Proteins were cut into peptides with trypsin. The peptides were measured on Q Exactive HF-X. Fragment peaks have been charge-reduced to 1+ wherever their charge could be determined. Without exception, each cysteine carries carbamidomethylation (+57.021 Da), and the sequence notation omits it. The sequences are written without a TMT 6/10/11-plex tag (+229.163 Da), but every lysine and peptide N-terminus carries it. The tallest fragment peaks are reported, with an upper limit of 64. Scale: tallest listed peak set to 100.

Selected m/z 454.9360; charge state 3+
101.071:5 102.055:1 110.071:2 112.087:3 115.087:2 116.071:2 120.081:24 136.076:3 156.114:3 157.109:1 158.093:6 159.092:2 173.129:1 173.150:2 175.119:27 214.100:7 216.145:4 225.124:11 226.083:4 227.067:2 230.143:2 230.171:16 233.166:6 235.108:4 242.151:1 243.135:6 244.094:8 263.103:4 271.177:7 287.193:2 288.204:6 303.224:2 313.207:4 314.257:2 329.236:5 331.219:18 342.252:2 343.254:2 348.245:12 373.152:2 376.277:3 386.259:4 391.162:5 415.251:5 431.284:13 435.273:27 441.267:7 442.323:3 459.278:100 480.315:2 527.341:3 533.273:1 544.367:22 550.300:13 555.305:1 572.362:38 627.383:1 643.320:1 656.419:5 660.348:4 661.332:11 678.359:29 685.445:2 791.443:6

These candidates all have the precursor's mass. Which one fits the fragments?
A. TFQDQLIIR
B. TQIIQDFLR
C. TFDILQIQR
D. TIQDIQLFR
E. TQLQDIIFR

Candidate B: TQIIQDFLR. Matched ions (b and y): 3 for A, 10 for B, 2 for C, 5 for D and 6 for E.

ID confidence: firm, 99%
Peak assignments:
y(1) 175.12
y(2) 288.20
y(3) 435.27
y(4) 550.30
y(5) 678.36
y(6) 791.44
b(1) 331.22
b(2) 459.28
b(3) 572.36
b(4) 685.45
y(1)-H2O 157.11
y(1)-NH3 158.09
y(2)-NH3 271.18
y(4)-NH3 533.27
y(5)-H2O 660.35
y(5)-NH3 661.33
b(2)-H2O 441.27
a(1) 303.22
a(2) 431.28
a(3) 544.37
internal DF-CO 235.11
internal QI 242.15
internal QD 244.09
internal DF 263.10
internal QDF 391.16
immonium Q 101.07
immonium R-NH3 112.09
immonium F 120.08
cleaved tag 230.17